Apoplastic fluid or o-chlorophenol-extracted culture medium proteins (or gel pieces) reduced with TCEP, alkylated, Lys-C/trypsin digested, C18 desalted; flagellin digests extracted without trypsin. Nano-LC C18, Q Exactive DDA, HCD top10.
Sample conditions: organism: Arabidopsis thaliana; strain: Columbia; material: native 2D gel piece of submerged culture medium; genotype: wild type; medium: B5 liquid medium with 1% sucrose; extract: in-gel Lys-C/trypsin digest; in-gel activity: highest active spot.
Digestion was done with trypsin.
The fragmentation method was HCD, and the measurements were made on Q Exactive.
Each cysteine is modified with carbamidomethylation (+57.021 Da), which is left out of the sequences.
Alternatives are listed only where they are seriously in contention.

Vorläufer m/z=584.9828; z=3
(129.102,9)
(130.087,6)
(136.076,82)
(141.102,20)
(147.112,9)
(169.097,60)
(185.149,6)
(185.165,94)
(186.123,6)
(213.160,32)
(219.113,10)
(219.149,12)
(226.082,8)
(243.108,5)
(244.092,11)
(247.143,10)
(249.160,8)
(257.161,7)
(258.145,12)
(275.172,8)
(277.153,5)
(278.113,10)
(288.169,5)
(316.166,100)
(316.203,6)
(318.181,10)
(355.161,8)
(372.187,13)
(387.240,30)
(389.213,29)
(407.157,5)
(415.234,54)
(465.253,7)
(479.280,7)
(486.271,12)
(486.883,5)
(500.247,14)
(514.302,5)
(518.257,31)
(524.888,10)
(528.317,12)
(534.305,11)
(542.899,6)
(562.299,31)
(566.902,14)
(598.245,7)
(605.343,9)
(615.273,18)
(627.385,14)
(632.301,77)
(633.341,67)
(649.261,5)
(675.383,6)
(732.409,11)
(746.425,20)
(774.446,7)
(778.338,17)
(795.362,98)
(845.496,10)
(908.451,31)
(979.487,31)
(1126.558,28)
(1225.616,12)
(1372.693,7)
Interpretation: VLPAFVFALYNENQK (99%)
Modified residues: none
Formula: C84H125N19O22
Calculated monoisotopic mass: 1751.9247 Da
Error: +1.1 ppm
Matched intensity: 86%
Cleavages seen: 12 of 14
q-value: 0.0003
Precursor neutral mass: 1751.927 Da
Residues the ladder does not order: V1-L2, P3-A4
Peak assignments: 316.17 is int PAF | 795.36 is y6 | 185.17 is a2 | 136.08 is Y immonium | 632.30 is y5 | 633.34 is int PAFVFA | 169.10 is int PA | 415.23 is int PAFV | 213.16 is b2 | 562.30 is int PAFVF | 908.45 is y7 | 979.49 is y8 | 518.26 is y4 | 389.21 is y3 | 1126.56 is y9 | 141.10 is int PA-CO | 615.27 is y5-NH3 | 778.34 is y6-NH3 | 627.39 is b6 | 500.25 is y4-H2O | 372.19 is y3-NH3 | 528.32 is b5 | 219.15 is int FV-CO | 1225.62 is y10 | 258.15 is y2-NH3 | 244.09 is int NE | 278.11 is int YN | 318.18 is int AFV | 845.50 is b8 | 219.11 is int AF | 247.14 is int FV | 129.10 is y1-H2O | 147.11 is y1 | 226.08 is int NE-H2O | 249.16 is int LY-CO | 275.17 is y2 | 1372.69 is y11 | 465.25 is int AFVF | 257.16 is y2-H2O | 774.45 is b7 | 130.09 is y1-NH3 | 407.16 is int YNE | 243.11 is int NQ | 277.15 is int LY